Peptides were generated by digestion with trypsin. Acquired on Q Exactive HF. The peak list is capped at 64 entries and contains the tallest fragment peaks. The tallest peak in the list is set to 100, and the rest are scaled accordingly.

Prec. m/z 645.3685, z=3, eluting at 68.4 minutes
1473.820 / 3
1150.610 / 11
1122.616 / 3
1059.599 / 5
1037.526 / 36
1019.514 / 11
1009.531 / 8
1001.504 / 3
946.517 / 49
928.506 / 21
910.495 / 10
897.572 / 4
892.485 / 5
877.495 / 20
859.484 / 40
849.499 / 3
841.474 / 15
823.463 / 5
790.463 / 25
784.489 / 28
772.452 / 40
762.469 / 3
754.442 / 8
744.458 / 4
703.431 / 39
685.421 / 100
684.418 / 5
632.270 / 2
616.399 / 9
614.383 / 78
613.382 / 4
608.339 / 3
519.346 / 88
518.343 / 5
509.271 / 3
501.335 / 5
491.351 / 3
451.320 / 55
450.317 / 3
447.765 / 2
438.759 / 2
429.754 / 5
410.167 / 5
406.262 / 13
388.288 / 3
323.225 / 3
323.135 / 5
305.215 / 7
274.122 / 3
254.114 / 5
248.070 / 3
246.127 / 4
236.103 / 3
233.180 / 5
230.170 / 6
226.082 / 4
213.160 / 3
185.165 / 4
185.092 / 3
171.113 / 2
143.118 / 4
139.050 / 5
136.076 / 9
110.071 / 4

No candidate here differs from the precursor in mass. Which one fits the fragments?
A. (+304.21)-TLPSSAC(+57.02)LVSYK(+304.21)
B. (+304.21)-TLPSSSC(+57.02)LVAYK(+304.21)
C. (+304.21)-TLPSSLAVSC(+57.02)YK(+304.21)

B. Ion matches (b and y): 7 for A, 13 for B and 7 for C.

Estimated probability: 99%
Peak identities:
451.320 → y1
614.383 → y2
685.421 → y3
784.489 → y4
897.572 → y5
406.262 → b1
519.346 → b2
616.399 → b3
703.431 → b4
790.463 → b5
877.495 → b6
1037.526 → b7
1150.610 → b8
501.335 → b2-H2O
772.452 → b5-H2O
859.484 → b6-H2O
1019.514 → b7-H2O
491.351 → a2
762.469 → a5
849.499 → a6
1009.531 → a7
1122.616 → a8
143.118 → int VA-CO
171.113 → int VA
185.092 → int PS
185.165 → int LV-CO
213.160 → int LV
246.127 → int C(+57.02)L-CO
248.070 → int SC(+57.02)
274.122 → int C(+57.02)L
632.270 → int PSSSC(+57.02)L
136.076 → Imm-Y
305.215 → whole tag